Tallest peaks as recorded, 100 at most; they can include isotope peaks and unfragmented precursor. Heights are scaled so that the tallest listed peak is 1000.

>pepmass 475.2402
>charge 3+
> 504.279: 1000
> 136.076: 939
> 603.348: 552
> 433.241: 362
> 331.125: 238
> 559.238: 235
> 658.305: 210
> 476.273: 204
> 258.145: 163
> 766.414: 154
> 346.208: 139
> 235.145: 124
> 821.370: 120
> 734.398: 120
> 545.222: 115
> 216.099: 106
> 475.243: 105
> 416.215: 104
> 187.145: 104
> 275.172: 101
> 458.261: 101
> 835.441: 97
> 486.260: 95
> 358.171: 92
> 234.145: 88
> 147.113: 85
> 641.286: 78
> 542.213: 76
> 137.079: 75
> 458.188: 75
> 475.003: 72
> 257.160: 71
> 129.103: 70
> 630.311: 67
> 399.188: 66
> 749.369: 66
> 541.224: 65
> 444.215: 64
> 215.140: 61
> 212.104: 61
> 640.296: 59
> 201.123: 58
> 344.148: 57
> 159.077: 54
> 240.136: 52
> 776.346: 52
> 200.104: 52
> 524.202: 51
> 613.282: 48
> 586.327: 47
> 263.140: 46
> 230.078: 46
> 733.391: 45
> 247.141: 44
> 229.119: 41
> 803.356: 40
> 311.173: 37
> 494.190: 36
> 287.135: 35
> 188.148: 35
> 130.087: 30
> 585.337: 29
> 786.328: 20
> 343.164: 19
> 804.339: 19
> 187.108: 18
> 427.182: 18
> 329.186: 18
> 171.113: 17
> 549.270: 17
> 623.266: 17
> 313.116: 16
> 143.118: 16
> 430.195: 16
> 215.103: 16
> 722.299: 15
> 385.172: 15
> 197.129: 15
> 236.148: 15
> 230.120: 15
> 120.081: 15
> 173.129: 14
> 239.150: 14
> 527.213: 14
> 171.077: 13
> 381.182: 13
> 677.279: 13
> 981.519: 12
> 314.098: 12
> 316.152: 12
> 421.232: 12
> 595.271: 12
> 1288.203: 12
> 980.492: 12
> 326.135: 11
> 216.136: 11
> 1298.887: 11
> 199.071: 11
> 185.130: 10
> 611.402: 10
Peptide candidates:
1) TNDIDVYVASAQK | high, 99%
Modifications: none
Molecular formula: C61H98N16O23
Calculated monoisotopic mass: 1422.6991 Da
Matched intensity: 75%
Backbone bonds with an ion: 10 of 12
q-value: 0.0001
Organism: Trichoplusia ni
Precursor neutral mass: 1422.699 Da
Residues whose order the peaks leave open: T1-N2, I4-D5
Matched peaks: 129.103 y1-H2O; 130.087 y1-NH3; 136.076 imm(Y); 137.079 imm(Y) isotope; 143.118 internal-VA-CO; 147.113 y1; 159.077 internal-AS; 171.113 internal-VA; 187.108 internal-DV-CO; 199.071 b2-NH3; 200.104 internal-AQ; 201.123 internal-DI-CO; 215.103 internal-DV; 216.099 b2; 229.119 internal-DI; 230.078 internal-ND; 230.120 internal-DI isotope; 235.145 internal-VY-CO; 236.148 internal-VY-CO isotope; 257.160 y2-H2O; 258.145 y2-NH3; 263.140 internal-VY; 275.172 y2; 287.135 internal-SAQ; 313.116 b3-H2O; 314.098 b3-NH3; 329.186 y3-NH3; 331.125 b3; 343.164 internal-NDI; 344.148 internal-DID; 346.208 y3; 358.171 internal-ASAQ; 416.215 y4-NH3; 427.182 b4-NH3; 433.241 y4; 458.188 internal-NDID; 475.243 parent+++; 504.279 y5; 541.224 b5-H2O; 542.213 b5-NH3; 559.238 b5; 585.337 y6-H2O; 586.327 y6-NH3; 603.348 y6; 630.311 a6; 640.296 b6-H2O; 641.286 b6-NH3; 658.305 b6; 766.414 y7; 803.356 b7-H2O; 804.339 b7-NH3; 821.370 b7

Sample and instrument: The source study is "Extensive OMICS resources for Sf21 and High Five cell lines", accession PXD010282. The study covers Spodoptera frugiperda and Trichoplusia ni. Recorded for this sample: strain: High Five; material: cells; extract: tryptic peptides, high pH reversed-phase prefractionated; method: MaxQuant Andromeda peak list, HCD FTMS. Proteolytic enzyme: trypsin. These are deconvoluted peaks, so an ion of higher charge, the precursor included, can appear at its 1+ m/z.